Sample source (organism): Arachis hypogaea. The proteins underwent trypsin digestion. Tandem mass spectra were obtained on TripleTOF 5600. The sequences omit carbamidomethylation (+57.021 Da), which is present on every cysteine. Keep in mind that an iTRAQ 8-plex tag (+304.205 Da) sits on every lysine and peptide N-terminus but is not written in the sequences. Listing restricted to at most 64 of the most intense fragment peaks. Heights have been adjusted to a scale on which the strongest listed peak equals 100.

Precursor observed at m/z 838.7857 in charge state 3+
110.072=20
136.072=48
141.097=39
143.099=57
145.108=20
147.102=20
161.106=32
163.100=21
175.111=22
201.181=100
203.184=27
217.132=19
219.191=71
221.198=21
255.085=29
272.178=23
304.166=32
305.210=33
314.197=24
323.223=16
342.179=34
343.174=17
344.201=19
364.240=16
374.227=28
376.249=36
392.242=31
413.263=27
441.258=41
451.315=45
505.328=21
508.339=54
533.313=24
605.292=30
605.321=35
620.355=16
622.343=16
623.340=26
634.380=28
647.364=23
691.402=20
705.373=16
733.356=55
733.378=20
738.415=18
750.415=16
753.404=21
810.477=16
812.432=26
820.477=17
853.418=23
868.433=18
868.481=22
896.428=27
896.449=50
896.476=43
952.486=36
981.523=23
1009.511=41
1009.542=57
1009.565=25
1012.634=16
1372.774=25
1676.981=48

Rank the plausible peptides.
ANDQYLPPFVIVDDN[Deamidated]GK
Posterior probability: 95%

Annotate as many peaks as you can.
{"y1 +K": 451.32, "y2 +G": 508.34, "y5 +DDN[Deamidated]": 853.42, "y6 +V": 952.49, "y11++": 753.40, "b1 +A": 376.25, "b3 +ND": 605.32, "b4 +Q": 733.38, "b5 +Y": 896.45, "b6 +L": 1009.51, "y9-H2O++": 647.36, "a6": 981.52, "cleaved tag": 305.21}

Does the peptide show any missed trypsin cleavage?
There are none.

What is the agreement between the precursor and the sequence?
By calculation the m/z is 838.7827, which means an error of +3.6 ppm.

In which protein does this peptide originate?
2,3-bisphosphoglycerate-independent phosphoglycerate mutase (Ahy_A04g018609, A0A445DE35), residues 254 to 270 (not unique: other genes encoding it, 1).

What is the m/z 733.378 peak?
The annotation at m/z 733.378 is b4, which stands for the first 4 residues (ANDQ), charge 1+.